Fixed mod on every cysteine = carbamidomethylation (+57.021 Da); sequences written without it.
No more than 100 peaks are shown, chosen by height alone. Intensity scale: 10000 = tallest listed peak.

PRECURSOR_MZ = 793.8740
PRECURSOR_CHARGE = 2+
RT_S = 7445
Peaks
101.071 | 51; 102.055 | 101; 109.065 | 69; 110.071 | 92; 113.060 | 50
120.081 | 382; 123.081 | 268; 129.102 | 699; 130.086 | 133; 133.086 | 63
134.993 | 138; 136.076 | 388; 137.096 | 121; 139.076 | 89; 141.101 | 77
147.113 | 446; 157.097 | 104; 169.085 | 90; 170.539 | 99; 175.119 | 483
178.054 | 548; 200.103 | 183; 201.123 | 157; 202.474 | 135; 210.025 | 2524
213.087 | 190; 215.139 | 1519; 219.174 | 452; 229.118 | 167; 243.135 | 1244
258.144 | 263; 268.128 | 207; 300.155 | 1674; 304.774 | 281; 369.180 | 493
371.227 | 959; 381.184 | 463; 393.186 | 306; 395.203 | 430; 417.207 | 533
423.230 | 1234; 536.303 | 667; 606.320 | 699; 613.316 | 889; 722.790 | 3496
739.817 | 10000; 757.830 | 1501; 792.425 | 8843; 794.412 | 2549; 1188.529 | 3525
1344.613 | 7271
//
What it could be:
1. LEGVETCFDLFEK [0.99]
Mods: only the fixed ones
Molecular formula: C71H107N15O24S
Theoretical neutral mass: 1585.7334 Da
Precursor mass error: +0.0 ppm
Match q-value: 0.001
From protein: Long-chain-fatty-acid--CoA ligase (CHLRE_03g182050v5, A8JH58)
Observed mass: 1585.733 Da
Residues whose order the peaks leave open: L1-E2, E5-D9, F11-E12
Peak assignments:
147.113 y1
423.230 y3
536.303 y4
1188.529 y9
1344.613 y11
243.135 b2
300.155 b3
129.102 y1-H2O
130.086 y1-NH3
258.144 y2-H2O
215.139 a2
157.097 int. GV
201.123 int. VE-CO
229.118 int. VE
102.055 immonium E
120.081 immonium F

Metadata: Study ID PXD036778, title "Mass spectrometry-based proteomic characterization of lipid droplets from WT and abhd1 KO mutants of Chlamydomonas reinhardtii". The sample was sourced from Chlamydomonas reinhardtii. Conditions of this sample: material: isolated lipid droplets; treatment: nitrogen starvation; genotype: wild type. The proteins were cleaved with trypsin. Run on Q Exactive HF.